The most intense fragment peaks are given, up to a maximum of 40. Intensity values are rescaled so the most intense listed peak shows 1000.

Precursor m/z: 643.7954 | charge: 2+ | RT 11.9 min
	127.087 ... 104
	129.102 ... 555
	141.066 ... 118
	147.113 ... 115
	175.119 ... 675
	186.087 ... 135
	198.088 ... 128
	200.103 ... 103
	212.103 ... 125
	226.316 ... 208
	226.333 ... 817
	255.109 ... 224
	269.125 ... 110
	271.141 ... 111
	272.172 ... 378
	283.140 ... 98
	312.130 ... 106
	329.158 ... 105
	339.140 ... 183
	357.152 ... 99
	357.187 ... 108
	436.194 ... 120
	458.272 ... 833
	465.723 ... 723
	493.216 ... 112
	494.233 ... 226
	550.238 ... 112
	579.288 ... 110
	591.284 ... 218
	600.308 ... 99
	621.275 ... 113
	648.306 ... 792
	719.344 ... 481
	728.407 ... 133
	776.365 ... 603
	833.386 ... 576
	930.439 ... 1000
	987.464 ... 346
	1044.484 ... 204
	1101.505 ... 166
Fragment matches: {"175.119": "y1+", "186.087": "b3+", "212.103": "int. GGP", "269.125": "int. GGGP", "283.140": "int. PGGA", "329.158": "a6+", "339.140": "b6-H2O+", "357.152": "b6+", "436.194": "b7-H2O+", "465.723": "y11++", "493.216": "b8-H2O+", "494.233": "y12++", "550.238": "b9-H2O+", "591.284": "y6+", "621.275": "b10-H2O+", "648.306": "y7+", "719.344": "y8+", "776.365": "y9+", "833.386": "y10+", "930.439": "y11+", "987.464": "y12+", "1044.484": "y13+", "1101.505": "y14+"}
Ranked matches:
  GGAGGGPGGAGGGSSQR - near certain, 99%
Formula: C48H79N21O21
Monoisotopic mass: 1285.5759 Da
Intensity explained: 63%
Cleavages seen: 10 of 16
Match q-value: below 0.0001
Organism: Rattus norvegicus
Measured neutral mass: 1285.576 Da
Stretches of unproven order: G1-A3, G12-Q16

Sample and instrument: The analysed material came from Rattus norvegicus. Conditions of this sample: strain: Brown Norway; material: visual cortex; treatment: orchiectomy. The proteins underwent trypsin digestion. For these measurements the instrument was Orbitrap Exploris 480.